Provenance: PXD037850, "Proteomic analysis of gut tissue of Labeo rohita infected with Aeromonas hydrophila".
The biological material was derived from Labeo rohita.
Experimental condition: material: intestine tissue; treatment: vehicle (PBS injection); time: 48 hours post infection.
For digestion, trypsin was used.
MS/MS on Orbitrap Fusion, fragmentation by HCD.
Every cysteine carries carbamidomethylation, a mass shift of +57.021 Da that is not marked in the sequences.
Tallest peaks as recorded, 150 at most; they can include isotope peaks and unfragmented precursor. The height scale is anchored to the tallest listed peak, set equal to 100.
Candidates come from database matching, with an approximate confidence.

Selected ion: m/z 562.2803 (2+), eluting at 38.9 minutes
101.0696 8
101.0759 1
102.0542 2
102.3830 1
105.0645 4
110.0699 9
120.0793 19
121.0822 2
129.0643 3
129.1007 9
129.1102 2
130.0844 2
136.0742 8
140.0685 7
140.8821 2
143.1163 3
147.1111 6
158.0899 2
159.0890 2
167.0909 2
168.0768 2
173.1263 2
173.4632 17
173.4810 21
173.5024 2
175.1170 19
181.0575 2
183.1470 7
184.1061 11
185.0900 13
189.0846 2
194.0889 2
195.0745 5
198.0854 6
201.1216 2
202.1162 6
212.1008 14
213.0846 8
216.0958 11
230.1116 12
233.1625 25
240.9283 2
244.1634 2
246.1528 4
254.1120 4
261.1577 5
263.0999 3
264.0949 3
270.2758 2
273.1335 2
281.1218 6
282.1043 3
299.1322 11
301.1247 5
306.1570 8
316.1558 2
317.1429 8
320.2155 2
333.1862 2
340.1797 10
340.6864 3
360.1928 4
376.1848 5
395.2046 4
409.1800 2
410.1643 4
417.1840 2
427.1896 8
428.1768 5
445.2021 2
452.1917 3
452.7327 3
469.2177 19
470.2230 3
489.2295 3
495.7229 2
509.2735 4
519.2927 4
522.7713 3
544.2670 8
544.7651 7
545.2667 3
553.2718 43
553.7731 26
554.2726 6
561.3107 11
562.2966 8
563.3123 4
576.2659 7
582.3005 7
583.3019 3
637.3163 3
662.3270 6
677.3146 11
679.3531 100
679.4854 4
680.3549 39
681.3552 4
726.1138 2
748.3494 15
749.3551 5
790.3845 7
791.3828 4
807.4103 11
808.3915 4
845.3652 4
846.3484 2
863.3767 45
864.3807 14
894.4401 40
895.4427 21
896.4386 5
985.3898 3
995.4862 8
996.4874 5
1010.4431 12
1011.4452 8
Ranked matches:
* QTSQPIYMR [99%]
Chemical formula: C48H78N14O15S
Error: -2.8 ppm
Explained intensity: 52%
Bond coverage: 8 of 8
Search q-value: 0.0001
Order not shown by the fragments: none
Assignments: y5 = 679.35; prec-H2O 2+ = 553.27; y7 = 894.44; y5 M+1 = 680.35; prec-H2O 2+ M+1 = 553.77; y7 M+1 = 895.44; y1 = 175.12; y3 = 469.22; b2-H2O = 212.10; b2 = 230.11; b3-H2O = 299.13; SQ internal = 216.10; y6 = 807.41; y5 2+ = 340.18; y8 = 995.49; b4-H2O = 427.19; a1 = 101.07; b2-NH3 = 213.08; y2 = 306.16; immonium Y = 136.07; b3 = 317.14; y6-NH3 = 790.38; y4 = 582.30; SQ-H2O internal = 198.09; a2 = 202.12; y5-NH3 = 662.33; prec-H2O 2+ M+2 = 554.27; y7 M+2 = 896.44; b4-NH3 = 428.18; y8 M+1 = 996.49; y6-NH3 M+1 = 791.38; y5 M+2 = 681.36; y3 M+1 = 470.22; y3-NH3 = 452.19; y4 M+1 = 583.30; b4 = 445.20; TS internal = 189.08; y1-NH3 = 158.09